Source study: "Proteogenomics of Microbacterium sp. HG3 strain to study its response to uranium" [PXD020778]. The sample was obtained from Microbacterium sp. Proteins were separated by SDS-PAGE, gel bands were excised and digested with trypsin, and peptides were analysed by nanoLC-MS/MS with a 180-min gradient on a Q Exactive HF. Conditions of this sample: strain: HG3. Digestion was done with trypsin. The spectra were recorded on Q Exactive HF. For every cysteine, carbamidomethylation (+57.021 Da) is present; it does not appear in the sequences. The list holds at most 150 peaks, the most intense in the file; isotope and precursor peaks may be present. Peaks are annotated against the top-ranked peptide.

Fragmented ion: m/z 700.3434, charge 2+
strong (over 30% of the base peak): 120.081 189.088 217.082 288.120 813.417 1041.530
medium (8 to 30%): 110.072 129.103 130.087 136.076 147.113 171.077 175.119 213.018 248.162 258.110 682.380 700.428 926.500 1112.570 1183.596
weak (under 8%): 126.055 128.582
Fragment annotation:
  147.113 y1
  248.162 y2
  682.380 y6
  813.417 y7
  926.500 y8
  1041.530 y9
  1112.570 y10
  1183.596 y11
  217.082 b2
  288.120 b3
  129.103 y1-18
  130.087 y1-17
  189.088 a2
  258.110 int AAD
  120.081 imm(F)
Proposed peptide: SEAADLMSSFLTK 99%
Monoisotopic mass: 1398.6701 Da
Precursor mass error: +1.5 ppm
Share of listed intensity explained: 85%
Bond coverage: 8 of 12
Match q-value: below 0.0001
Neutral mass: 1398.672 Da